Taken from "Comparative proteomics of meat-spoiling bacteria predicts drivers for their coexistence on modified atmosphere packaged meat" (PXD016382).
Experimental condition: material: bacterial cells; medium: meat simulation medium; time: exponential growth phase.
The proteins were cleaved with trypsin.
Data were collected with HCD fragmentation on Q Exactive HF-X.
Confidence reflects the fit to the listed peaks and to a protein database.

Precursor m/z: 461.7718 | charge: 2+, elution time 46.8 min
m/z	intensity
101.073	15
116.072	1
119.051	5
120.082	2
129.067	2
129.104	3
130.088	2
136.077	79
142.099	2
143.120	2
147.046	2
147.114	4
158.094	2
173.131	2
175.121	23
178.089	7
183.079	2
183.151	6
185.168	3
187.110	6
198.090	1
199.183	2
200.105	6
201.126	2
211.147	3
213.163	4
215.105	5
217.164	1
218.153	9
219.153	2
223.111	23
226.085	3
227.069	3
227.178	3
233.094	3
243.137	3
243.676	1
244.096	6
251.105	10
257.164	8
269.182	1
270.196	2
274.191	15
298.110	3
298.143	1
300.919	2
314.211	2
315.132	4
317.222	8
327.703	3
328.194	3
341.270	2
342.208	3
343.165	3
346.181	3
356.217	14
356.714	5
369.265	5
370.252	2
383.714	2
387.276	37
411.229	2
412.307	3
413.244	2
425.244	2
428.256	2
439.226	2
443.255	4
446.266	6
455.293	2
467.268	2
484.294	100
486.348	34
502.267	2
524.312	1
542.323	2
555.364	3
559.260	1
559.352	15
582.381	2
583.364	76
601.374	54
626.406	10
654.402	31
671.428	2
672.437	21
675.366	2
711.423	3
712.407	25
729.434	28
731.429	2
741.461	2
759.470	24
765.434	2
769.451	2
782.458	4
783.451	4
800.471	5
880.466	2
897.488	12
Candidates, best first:
#1 YSLLEVAK - 99%
PTMs: none
Chemical formula: C43H71N9O13
Theoretical neutral mass: 921.5171 Da
Mass error: +12.9 ppm
Share of listed intensity explained: 26%
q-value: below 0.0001
Fragment annotation: 129.104 is y1-H2O, 130.088 is y1-NH3, 136.077 is imm(Y), 147.114 is y1, 201.126 is y2-NH3, 218.153 is y2, 223.111 is a2, 233.094 is b2-H2O, 251.105 is b2, 314.211 is int SLL, 317.222 is y3, 342.208 is int LEV, 346.181 is b3-H2O, 413.244 is int LEVA, 428.256 is y4-H2O, 443.255 is int SLLE, 446.266 is y4, 455.293 is int LLEV, 542.323 is y5-NH3, 559.352 is y5, 672.437 is y6, 741.461 is y7-H2O, 759.470 is y7